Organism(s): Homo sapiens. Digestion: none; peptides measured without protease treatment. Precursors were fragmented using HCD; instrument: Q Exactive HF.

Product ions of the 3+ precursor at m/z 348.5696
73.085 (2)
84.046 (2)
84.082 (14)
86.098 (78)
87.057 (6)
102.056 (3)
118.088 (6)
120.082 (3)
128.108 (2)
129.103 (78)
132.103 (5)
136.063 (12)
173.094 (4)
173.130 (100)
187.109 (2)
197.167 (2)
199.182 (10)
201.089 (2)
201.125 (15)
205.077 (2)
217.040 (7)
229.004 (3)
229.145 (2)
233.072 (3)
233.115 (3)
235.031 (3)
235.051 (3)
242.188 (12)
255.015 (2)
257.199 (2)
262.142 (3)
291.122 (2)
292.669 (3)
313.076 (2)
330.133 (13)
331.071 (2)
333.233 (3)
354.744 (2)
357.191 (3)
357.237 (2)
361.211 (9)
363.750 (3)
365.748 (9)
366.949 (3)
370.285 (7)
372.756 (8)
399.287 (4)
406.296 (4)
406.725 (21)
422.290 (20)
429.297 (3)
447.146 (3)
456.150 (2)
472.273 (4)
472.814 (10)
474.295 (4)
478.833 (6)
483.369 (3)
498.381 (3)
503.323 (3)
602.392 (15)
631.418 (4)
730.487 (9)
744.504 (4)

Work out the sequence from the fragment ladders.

Precursor m/z = 348.5696, charge = 3+, neutral mass = 1042.687 Da.

The y series is read from the C-terminus and starts from water plus a proton (19.018):
y1 118.088: +99.070 = V
y2 233.115: +115.027 = D
y3 361.211: +128.096 = K
y4 474.295: +113.084 = L/I
y5 602.392: +128.097 = K
y6 730.487: +128.095 = K
Delta mass, final y ion to intact peptide (MH+): 313.21 = unidentified residues

Combined: {313.21}KKLKDV. These steps give only the mass of each gap. Any L could be I.

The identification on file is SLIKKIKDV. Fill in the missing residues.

SLI weighs 313.200, for the gap of 313.21.
Peptide mass: 1042.675 Da (calculated).

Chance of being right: 0.99
Peak identities: 173.130: a2; 86.098: immonium L/I; 422.290: y7^2; 201.125: b2; 602.392: y5; 84.082: immonium K-17; 242.188: internal IK; 365.748: y6^2; 730.487: y6; 361.211: y3; 370.285: internal IKK; 118.088: y1; 478.833: y8^2; 474.295: y4; 406.296: b7^2; 233.115: y2; 498.381: internal KKIK; 483.369: internal LIKK; 257.199: internal KK; 357.237: y6-17^2